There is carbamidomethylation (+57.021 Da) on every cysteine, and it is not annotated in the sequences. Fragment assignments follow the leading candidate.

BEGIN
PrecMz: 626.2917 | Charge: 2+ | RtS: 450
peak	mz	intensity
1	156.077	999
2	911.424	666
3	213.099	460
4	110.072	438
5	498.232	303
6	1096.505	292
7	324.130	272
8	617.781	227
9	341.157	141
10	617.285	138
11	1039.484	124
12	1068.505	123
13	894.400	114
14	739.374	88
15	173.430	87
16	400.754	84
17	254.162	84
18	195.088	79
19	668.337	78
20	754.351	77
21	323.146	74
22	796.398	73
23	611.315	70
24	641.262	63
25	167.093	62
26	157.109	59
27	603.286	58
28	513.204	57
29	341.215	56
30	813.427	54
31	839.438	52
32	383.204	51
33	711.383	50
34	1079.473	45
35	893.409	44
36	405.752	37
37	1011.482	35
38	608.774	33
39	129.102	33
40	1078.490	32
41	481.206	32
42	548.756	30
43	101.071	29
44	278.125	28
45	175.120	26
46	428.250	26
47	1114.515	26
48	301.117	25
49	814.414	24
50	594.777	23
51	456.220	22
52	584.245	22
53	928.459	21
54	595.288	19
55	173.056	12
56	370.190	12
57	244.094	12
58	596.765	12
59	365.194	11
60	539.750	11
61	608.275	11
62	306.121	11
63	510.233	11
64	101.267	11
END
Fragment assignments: 156.077 (y(1)), 213.099 (y(2)), 341.157 (y(3)), 513.204 (y(5)), 584.245 (y(6)), 641.262 (y(7)), 754.351 (y(8)), 254.162 (b(2)), 383.204 (b(3)), 498.232 (b(4)), 611.315 (b(5)), 668.337 (b(6)), 739.374 (b(7)), 370.190 (b(7) 2+), 796.398 (b(8)), 911.424 (b(9)), 456.220 (b(9) 2+), 1039.484 (b(10)), 1096.505 (b(11)), 548.756 (b(11) 2+), 195.088 (y(2)-H2O), 323.146 (y(3)-H2O), 324.130 (y(3)-NH3), 365.194 (b(3)-H2O), 481.206 (b(4)-NH3), 893.409 (b(9)-H2O), 894.400 (b(9)-NH3), 1078.490 (b(11)-H2O), 1079.473 (b(11)-NH3), 539.750 (b(11)-H2O 2+), 711.383 (a(7)), 1011.482 (a(10)), 1068.505 (a(11)), 617.285 (precursor-H2O 2+), 617.781 (precursor-NH3 2+), 173.056 (internal GD), 244.094 (internal DQ), 301.117 (internal GDQ), 101.071 (immonium Q), 110.072 (immonium H)
Peptide: RPEDIGAGDQGH, high, 99%
Formula: C50H78N18O20
Precursor mass error: +3.9 ppm
Intensity explained: 86%
Order taken from the database: R1-P2

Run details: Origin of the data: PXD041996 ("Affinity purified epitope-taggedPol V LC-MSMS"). The material is from Arabidopsis thaliana. Sample conditions: strain: T87 cell line; material: cultured cells; genotype: stably expressing 3xFLAG-10xHis-NRPE1 and GFP; extract: anti-FLAG affinity purified Pol V complex; medium: JPL3 medium. Digestion protease: trypsin. Fragment spectra were generated by HCD and measured on Q Exactive.